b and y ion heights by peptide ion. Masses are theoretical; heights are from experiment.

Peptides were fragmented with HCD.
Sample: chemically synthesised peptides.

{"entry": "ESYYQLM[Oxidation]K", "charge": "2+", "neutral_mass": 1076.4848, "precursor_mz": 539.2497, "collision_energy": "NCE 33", "mz": [147.11, 217.08, 294.15, 349.68, 407.23, 535.29, 698.35, 861.42, 948.45], "y": [9267, 2102, 8232, 488, 7265, 6523, 9999, 3159, 1022], "label": ["y1", "b2", "y2", "y5^2", "y3", "y4", "y5", "y6", "y7"]}

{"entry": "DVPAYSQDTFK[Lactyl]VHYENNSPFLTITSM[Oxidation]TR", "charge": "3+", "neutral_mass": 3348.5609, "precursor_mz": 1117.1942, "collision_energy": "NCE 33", "mz": [175.12, 215.10, 276.17, 312.16, 383.19, 510.23, 611.28, 724.37, 761.35, 825.41, 938.50, 963.95, 1085.57, 1182.62, 1269.65, 1497.74, 1626.78], "y": [5947, 3300, 1886, 5273, 3696, 2444, 6108, 4253, 1377, 6967, 2795, 1800, 4809, 9999, 1908, 1826, 1680], "label": ["y1", "b2", "y2", "b3", "b4", "y4", "y5", "y6", "b7", "y7", "y8", "y16^2", "y9", "y10", "y11", "y13", "y14"]}

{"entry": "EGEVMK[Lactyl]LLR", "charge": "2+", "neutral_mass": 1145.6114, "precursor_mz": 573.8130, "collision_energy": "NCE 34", "mz": [175.12, 187.07, 288.20, 301.21, 316.11, 366.73, 401.29, 415.18, 416.26, 601.40, 732.44, 831.51, 960.55, 1017.58], "y": [2915, 1030, 1955, 130, 1321, 788, 3303, 134, 212, 6098, 9999, 3969, 933, 793], "label": ["y1", "b2", "y2", "y4^2", "b3", "y5^2", "y3", "b4", "y6^2", "y4", "y5", "y6", "y7", "y8"]}

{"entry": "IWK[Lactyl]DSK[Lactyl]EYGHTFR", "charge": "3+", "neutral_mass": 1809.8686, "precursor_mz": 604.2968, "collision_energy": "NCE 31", "mz": [175.12, 280.65, 300.17, 322.19, 390.69, 423.24, 451.73, 455.21, 500.29, 516.26, 555.27, 560.29, 598.79, 615.31, 617.32, 656.30, 756.36, 780.38, 818.89, 849.40, 909.42, 1109.54, 1196.57, 1311.60], "y": [5283, 954, 2898, 2199, 904, 6679, 198, 644, 586, 1273, 1247, 2629, 4262, 265, 7045, 6782, 9999, 7690, 793, 4174, 5873, 2534, 1780, 2524], "label": ["y1", "y4^2", "b2", "y2", "y6^2", "y3", "b6^2", "y7^2", "b3", "b7^2", "y8^2", "y4", "y9^2", "b4", "y5", "y10^2", "y11^2", "y6", "b12^2", "y12^2", "y7", "y8", "y9", "y10"]}

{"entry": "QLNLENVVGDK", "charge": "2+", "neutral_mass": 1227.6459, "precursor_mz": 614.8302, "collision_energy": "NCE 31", "mz": [147.11, 242.15, 262.14, 319.16, 356.19, 418.23, 469.28, 494.26, 517.30, 550.80, 598.32, 631.34, 760.38, 811.43, 873.47, 967.52, 987.51, 1082.55, 1100.59], "y": [4665, 3164, 1671, 9999, 1537, 6562, 527, 281, 1916, 67, 922, 5087, 6850, 280, 3464, 80, 7177, 38, 569], "label": ["y1", "b2", "y2", "y3", "b3", "y4", "b4", "y9^2", "y5", "y10^2", "b5", "y6", "y7", "b7", "y8", "b9", "y9", "b10", "y10"]}

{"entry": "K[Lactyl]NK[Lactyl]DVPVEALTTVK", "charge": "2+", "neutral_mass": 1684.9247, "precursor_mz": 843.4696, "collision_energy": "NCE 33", "mz": [147.11, 246.18, 315.17, 347.23, 448.28, 515.28, 561.36, 630.31, 632.40, 729.38, 761.44, 957.56, 1056.63, 1171.66, 1371.77, 1485.82], "y": [1849, 975, 4306, 858, 1758, 2441, 547, 2367, 1075, 839, 944, 9999, 1710, 2029, 2114, 1039], "label": ["y1", "y2", "b2", "y3", "y4", "b3", "y5", "b4", "y6", "b5", "y7", "y9", "y10", "y11", "y12", "y13"]}

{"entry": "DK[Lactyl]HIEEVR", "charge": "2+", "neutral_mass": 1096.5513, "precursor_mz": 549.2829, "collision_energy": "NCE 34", "mz": [175.12, 274.19, 316.15, 391.71, 403.23, 453.21, 491.77, 532.27, 566.29, 645.36, 695.34, 782.42, 824.38], "y": [9999, 5268, 1061, 9262, 1527, 5126, 3191, 6703, 721, 9384, 977, 9291, 970], "label": ["y1", "y2", "b2", "y6^2", "y3", "b3", "y7^2", "y4", "b4", "y5", "b5", "y6", "b6"]}

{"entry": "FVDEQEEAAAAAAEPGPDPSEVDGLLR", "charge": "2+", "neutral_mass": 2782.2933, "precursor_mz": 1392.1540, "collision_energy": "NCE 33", "mz": [175.12, 288.20, 458.31, 672.40, 985.53, 1254.63, 1351.69, 1480.73, 1551.76, 1622.80, 1693.84, 1764.88], "y": [795, 373, 4404, 517, 9999, 595, 7221, 858, 1473, 805, 708, 773], "label": ["y1", "y2", "y4", "y6", "y9", "y12", "y13", "y14", "y15", "y16", "y17", "y18"]}

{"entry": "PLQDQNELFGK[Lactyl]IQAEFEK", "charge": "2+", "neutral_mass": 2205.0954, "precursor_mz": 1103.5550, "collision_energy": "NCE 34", "mz": [147.11, 211.14, 276.16, 339.20, 423.22, 454.23, 552.27, 623.30, 751.36, 825.37, 864.45, 1121.58, 1268.65], "y": [7592, 9223, 4367, 9999, 9516, 9726, 4816, 6288, 5820, 4626, 8461, 8222, 7885], "label": ["y1", "b2", "y2", "b3", "y3", "b4", "y4", "y5", "y6", "b7", "y7", "y9", "y10"]}

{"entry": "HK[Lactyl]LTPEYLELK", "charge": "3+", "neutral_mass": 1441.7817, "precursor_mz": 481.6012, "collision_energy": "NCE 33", "mz": [147.11, 260.20, 333.20, 338.18, 389.24, 451.27, 502.32, 552.31, 553.31], "y": [4165, 428, 560, 1170, 377, 322, 200, 500, 9999], "label": ["y1", "y2", "y5^2", "b2", "y3", "b3", "y4", "b4", "y9^2"]}

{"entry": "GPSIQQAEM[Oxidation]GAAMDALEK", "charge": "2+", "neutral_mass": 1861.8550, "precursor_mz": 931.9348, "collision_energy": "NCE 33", "mz": [147.11, 155.08, 242.11, 276.16, 355.20, 460.28, 575.30, 777.38, 1052.48, 1252.55], "y": [8105, 4868, 9999, 2666, 2226, 5463, 2649, 3264, 4267, 5864], "label": ["y1", "b2", "b3", "y2", "b4", "y4", "y5", "y7", "y10", "y12"]}